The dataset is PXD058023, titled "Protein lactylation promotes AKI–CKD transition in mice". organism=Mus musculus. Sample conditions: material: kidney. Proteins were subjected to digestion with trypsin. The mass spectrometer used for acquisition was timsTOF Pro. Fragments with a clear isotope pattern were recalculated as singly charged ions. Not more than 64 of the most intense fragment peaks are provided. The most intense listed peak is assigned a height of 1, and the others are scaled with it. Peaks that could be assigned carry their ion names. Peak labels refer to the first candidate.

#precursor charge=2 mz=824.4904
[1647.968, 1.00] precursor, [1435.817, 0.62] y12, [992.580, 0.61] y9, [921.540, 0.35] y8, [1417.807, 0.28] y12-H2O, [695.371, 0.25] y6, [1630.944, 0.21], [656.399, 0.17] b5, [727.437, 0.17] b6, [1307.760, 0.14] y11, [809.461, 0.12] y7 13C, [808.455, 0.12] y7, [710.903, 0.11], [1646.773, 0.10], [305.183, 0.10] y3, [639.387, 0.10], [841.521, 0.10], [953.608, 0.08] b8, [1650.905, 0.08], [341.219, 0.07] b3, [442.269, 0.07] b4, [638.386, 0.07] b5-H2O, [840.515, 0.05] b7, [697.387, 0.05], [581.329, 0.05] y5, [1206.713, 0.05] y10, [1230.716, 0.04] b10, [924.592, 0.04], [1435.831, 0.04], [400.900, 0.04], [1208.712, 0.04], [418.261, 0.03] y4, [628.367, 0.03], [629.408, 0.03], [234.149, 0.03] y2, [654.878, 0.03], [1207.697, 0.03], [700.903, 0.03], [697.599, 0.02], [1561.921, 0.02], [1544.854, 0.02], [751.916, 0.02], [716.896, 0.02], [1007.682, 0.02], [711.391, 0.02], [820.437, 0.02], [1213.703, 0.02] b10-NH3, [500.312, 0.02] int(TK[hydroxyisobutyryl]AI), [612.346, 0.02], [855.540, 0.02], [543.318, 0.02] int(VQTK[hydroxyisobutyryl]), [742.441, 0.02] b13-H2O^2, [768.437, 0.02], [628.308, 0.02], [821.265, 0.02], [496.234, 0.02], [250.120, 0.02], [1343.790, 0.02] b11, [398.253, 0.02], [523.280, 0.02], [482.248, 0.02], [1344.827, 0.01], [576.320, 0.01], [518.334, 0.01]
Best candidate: LVQTK[hydroxyisobutyryl]AILNYIASK 0.90
Chemical formula: C76H130N18O22
Monoisotopic mass: 1646.9607 Da
Explained intensity: 76%
Cleavages seen: 11 of 13
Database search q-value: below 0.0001
Precursor neutral mass: 1646.966 Da
Order not fixed by the main ion series: L1-V2, S13-K14